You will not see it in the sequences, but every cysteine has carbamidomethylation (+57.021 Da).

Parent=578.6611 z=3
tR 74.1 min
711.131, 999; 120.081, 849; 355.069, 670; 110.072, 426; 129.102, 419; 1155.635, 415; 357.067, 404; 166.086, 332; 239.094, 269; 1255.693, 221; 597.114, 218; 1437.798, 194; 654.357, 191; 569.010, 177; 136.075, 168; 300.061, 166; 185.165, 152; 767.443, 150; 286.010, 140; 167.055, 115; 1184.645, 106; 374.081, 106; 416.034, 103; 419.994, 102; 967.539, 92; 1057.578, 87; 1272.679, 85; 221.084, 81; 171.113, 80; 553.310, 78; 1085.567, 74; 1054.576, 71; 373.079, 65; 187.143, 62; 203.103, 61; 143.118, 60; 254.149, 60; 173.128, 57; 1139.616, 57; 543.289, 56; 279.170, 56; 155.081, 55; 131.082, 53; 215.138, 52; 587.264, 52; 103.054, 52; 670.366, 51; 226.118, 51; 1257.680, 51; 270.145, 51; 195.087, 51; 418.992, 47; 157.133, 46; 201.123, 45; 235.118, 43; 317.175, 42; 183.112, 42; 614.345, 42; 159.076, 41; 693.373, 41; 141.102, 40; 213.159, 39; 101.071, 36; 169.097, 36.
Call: DDKDLSKIAVVAVTIF
Confidence: 90%
Not ruled out: -
Calculated monoisotopic mass: 1732.9611 Da | Precursor error: +0.2 ppm | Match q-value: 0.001 | From protein: Amphiregulin (Areg, P31955) | Protein's organism: Mus musculus | Order not fixed by the main ion series: D1-L5, S6-V10, V13-T14
Ions assigned: 166.086: y(1); 279.170: y(2); 587.264: b(5); 1085.567: b(10); 543.289: b(10)²⁺; 1184.645: b(11); 1255.693: b(12); 1437.798: b(14)-H2O; 1057.578: a(10); 120.081: F immonium

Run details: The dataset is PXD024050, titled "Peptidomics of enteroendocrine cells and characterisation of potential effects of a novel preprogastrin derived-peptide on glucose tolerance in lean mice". Derived from Mus musculus. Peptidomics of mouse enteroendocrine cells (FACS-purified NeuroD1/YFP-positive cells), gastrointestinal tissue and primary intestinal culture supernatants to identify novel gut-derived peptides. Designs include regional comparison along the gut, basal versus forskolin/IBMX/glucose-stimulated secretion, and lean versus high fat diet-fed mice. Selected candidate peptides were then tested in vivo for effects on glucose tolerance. The experiment did not involve protease digestion of the sample. Data were collected on Q Exactive.